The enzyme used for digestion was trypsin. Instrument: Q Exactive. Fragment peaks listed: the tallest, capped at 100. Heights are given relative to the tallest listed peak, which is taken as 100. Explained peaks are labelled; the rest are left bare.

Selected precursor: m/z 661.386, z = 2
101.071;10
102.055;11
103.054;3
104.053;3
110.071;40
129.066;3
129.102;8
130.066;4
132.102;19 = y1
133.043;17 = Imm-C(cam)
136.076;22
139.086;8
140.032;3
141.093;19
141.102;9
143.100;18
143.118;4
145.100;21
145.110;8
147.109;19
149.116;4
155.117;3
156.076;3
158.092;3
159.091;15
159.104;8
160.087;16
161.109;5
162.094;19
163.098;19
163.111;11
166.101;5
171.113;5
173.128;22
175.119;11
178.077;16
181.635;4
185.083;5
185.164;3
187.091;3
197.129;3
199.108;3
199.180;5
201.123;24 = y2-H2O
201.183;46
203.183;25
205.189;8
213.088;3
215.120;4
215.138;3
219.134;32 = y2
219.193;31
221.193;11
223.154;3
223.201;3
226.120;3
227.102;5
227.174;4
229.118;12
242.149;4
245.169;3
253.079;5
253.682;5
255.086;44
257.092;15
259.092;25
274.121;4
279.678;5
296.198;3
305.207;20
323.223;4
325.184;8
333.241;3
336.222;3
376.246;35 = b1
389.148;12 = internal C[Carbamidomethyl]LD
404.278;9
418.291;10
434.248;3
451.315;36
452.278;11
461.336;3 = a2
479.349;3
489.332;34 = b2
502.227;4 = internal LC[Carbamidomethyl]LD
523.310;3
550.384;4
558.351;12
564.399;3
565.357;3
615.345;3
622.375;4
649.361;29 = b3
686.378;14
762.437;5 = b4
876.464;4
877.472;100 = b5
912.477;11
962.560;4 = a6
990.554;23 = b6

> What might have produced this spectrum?
[iTRAQ8plex]-ALC[Carbamidomethyl]LDLLSL (99%)

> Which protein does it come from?
Dystrophin (DMD, P11532), residues 3118 to 3126.